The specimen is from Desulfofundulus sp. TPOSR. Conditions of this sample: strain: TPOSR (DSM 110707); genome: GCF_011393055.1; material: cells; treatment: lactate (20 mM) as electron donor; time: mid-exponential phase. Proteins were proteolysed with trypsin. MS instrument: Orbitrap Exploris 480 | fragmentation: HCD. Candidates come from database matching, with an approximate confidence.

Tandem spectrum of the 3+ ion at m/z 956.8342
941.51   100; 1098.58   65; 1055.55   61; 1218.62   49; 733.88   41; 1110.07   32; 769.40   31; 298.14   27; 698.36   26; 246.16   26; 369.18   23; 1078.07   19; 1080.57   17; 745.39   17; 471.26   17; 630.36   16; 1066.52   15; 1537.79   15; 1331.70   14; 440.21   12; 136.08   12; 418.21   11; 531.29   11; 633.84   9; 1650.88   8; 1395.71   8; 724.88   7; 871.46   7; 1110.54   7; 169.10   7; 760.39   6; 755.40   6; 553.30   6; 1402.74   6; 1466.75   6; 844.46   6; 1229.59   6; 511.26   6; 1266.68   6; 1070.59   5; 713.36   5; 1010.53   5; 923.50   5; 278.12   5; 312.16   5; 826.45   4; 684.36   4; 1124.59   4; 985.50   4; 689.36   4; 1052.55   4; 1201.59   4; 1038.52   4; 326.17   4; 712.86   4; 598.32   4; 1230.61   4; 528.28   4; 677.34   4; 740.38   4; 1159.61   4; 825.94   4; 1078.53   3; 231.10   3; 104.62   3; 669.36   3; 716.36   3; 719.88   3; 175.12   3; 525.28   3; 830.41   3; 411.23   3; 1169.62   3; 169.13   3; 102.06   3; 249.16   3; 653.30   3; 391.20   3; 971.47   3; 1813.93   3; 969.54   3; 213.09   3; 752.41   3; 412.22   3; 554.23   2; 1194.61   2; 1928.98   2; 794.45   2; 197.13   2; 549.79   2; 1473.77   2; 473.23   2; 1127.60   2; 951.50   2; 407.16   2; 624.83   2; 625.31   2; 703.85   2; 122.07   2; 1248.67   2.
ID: no reliable match
Observed mass: 2867.481 Da